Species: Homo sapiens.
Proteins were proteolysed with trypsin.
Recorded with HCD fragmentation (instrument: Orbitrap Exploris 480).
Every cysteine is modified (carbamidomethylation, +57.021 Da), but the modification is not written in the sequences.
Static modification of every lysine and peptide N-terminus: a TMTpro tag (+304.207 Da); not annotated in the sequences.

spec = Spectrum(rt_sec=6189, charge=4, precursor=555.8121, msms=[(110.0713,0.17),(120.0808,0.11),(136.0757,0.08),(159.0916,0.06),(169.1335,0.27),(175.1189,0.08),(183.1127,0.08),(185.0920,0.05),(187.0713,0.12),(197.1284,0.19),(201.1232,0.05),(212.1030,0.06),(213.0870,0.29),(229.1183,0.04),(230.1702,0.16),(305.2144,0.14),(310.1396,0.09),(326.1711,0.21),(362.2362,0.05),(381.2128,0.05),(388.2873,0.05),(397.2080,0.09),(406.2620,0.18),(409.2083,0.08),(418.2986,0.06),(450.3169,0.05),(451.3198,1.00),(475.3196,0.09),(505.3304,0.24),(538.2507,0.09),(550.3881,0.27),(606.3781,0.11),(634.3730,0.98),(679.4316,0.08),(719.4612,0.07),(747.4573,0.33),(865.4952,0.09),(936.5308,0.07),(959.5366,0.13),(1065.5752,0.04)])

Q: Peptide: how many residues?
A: Its length is 15 residues.

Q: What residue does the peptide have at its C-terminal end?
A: That is lysine (K).

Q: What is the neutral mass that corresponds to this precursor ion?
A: 2219.219 Da, the result of (m/z minus 1.00728) times 4.

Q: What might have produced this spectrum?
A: TVEIPDPVEAGEEVK - high

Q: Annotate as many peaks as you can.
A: 451.3198 y1 | 634.3730 b3 | 747.4573 b4 | 213.0870 int PD | 550.3881 y2 | 169.1335 int PV-28 | 505.3304 b2 | 326.1711 int IPD | 197.1284 int PV | 406.2620 b1 | 305.2144 cleaved tag | 959.5366 b6 | 187.0713 int GE | 606.3781 a3 | 310.1396 int PDP | 538.2507 int PDPVE | 397.2080 int PVEA | 865.4952 y5 | 679.4316 y3 | 409.2083 int PDPV | 936.5308 y6 | 719.4612 a4 | 185.0920 int PD-28 | 201.1232 int VE-28 | 229.1183 int VE | 1065.5752 y7

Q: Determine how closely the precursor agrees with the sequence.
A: The m/z should be 555.8118 in theory, so the error is +0.5 ppm.

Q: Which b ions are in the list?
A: b1, b2, b3, b4 and b6.

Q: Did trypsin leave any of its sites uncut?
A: No, none.

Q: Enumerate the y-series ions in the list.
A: y1, y2, y3, y5, y6 and y7.